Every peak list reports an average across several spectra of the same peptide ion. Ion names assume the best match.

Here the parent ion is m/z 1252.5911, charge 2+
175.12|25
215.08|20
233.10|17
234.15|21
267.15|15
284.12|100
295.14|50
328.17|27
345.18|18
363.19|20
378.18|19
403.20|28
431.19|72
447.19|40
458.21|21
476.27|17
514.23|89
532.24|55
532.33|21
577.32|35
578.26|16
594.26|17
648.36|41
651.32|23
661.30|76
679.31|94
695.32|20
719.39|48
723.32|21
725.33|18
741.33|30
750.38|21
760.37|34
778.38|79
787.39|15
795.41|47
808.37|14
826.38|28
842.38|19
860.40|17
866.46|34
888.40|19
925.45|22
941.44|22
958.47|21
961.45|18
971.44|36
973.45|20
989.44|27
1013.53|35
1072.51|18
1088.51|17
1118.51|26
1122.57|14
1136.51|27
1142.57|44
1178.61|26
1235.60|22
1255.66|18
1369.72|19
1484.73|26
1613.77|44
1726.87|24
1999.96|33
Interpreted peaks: 234.15 (y2) | 363.19 (y3) | 476.27 (y4) | 577.32 (y5) | 648.36 (y6) | 719.39 (y7) | 866.46 (y8) | 1013.53 (y9) | 1142.57 (y10) | 1255.66 (y11) | 233.10 (b2) | 345.18 (y3-H2O) | 215.08 (b2-H2O) | 328.17 (b3-H2O)
Possible sequences:
#1 MTLSADGTIEDN[Deamidated]IEFFAATIESK - 0.99
Elemental formula: C109H170N24O41S | Cleavages seen: 11 of 22 | Source protein: Exoribonuclease 2 (rnb, P30850) | Position in protein: 286-308 | Order taken from the database: M1-T2, L3-N12, S22-K23

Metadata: The sample under study is from Escherichia coli. The fragments were produced by HCD.